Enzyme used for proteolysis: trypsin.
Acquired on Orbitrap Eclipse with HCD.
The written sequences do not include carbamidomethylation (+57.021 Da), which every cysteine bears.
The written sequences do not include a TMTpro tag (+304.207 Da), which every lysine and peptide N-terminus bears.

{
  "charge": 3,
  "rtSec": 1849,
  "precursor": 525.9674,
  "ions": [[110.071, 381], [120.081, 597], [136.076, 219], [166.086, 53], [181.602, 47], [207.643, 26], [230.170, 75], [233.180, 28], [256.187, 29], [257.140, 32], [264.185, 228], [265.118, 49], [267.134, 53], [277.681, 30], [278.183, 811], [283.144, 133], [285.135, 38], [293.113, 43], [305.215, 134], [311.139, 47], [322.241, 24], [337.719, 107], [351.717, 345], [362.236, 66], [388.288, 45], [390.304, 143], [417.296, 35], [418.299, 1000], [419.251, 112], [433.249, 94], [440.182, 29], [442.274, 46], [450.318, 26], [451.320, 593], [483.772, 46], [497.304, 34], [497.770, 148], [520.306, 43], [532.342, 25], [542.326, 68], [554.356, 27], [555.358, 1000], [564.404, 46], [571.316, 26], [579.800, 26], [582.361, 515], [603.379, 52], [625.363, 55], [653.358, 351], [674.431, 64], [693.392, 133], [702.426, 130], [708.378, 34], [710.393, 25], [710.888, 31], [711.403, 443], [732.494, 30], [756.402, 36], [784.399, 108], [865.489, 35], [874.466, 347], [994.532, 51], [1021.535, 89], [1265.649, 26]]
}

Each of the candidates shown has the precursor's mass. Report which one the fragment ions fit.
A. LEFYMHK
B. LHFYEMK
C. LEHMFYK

The answer is LHFYEMK, option B.

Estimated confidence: very high
Peak assignments:
mz,ion
110.071,immonium H
120.081,immonium F
136.076,immonium Y
257.140,int(HF-CO)
265.118,int(YE-CO)
278.183,b(2)++
283.144,int(FY-CO)
285.135,int(HF)
293.113,int(YE)
305.215,whole tag
311.139,int(FY)
351.717,b(3)++
390.304,a(1)
418.299,b(1)
433.249,b(4)++
440.182,int(FYE)
451.320,y(1)
497.770,b(5)++
555.358,b(2)
579.800,y(6)++
582.361,y(2)
674.431,a(3)
693.392,y(3)-H2O
702.426,b(3)
711.403,y(3)
865.489,b(4)
874.466,y(4)
994.532,b(5)
1021.535,y(5)